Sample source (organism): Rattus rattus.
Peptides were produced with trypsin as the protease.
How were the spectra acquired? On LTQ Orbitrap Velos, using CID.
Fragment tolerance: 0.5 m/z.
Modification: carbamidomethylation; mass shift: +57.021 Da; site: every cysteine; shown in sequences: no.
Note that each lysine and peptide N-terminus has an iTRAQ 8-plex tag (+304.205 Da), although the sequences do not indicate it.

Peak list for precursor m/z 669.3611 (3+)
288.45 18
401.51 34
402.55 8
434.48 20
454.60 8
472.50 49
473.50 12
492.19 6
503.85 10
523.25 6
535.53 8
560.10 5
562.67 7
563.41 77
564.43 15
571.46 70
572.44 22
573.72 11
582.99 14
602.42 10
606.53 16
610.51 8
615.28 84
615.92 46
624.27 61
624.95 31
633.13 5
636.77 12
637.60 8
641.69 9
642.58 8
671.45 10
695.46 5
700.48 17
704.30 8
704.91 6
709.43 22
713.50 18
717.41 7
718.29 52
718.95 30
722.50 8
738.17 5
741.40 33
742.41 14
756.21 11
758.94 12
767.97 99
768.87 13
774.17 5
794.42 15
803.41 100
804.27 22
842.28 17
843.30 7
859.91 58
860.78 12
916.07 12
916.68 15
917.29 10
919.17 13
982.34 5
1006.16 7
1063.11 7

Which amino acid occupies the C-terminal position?
Arginine, symbol R.

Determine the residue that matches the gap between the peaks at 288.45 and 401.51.
The residue mass of leucine or isoleucine (L/I) is 113.08, which matches the gap of 113.06.

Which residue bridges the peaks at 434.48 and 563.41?
The two peaks differ by 128.93; this matches glutamate (E), residue mass 129.04.

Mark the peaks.
288.45 (y2 +IR), 401.51 (y3 +L), 571.46 (y5 +VA), 741.40 (y7 +AV), 722.50 (y15++), 434.48 (b1 +E), 563.41 (b2 +E), 717.41 (b4 +PG), 582.99 (b9++), 718.29 (b12++ +TAV), 767.97 (b13++ +V), 803.41 (b14++ +A), 859.91 (b15++ +L), 916.68 (b16++ +I), 523.25 (b8-H2O++), 709.43 (b12-H2O++), 758.94 (b13-H2O++), 472.50 (y4 or y9++), 402.55 (y3 iso1), 564.43 (b2 iso1), 572.44 (y5 iso1), 742.41 (y7 iso1)

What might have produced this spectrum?
EEPGSDSGTTAVVALIR (0.99)